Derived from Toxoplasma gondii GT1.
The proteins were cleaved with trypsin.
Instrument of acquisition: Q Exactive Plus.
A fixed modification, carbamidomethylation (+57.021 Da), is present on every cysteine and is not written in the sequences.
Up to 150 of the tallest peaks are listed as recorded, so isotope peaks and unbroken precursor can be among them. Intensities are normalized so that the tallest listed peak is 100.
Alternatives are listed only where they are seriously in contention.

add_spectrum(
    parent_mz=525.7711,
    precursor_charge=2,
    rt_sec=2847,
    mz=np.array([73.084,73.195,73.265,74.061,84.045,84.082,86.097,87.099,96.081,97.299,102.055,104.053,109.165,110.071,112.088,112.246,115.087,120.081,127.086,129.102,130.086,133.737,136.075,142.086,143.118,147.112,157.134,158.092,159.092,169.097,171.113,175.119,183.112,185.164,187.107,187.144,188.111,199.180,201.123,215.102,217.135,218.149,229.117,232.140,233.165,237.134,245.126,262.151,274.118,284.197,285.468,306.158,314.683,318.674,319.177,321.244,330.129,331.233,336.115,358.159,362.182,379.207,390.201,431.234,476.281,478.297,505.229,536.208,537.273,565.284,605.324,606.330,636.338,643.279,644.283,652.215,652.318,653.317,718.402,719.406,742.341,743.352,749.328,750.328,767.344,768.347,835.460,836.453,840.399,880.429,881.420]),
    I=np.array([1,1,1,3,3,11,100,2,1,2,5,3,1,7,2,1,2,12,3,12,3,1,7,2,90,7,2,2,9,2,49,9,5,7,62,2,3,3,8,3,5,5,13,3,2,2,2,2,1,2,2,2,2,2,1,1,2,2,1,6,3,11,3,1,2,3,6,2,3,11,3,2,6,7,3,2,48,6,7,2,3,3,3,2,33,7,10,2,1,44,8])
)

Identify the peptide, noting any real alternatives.
AVLDSWFGR
Assignment confidence: 0.99

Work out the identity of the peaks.
86.097 -> Imm-L/I | 87.099 -> Imm-L/I isotope | 112.088 -> Imm-R-NH3 | 120.081 -> Imm-F | 143.118 -> a2 | 158.092 -> y1-NH3 | 159.092 -> Imm-W | 171.113 -> b2 | 175.119 -> y1 | 201.123 -> LD-CO internal | 229.117 -> LD internal | 232.140 -> y2 | 274.118 -> SW internal | 284.197 -> b3 | 362.182 -> y3-NH3 | 379.207 -> y3 | 536.208 -> DSWF internal | 565.284 -> y4 | 652.318 -> y5 | 653.317 -> y5 isotope | 749.328 -> y6-H2O | 750.328 -> y6-H2O isotope | 767.344 -> y6 | 768.347 -> y6 isotope | 880.429 -> y7

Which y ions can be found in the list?
y1, y2, y3, y4, y5, y6 and y7.

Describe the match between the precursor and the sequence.
We calculate m/z 525.7720, so the error is -1.7 ppm.

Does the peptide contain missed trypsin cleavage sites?
None were missed.

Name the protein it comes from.
Putative eukaryotic translation initiation factor (TGGT1_257350, S7W7S7), residues 697 to 705.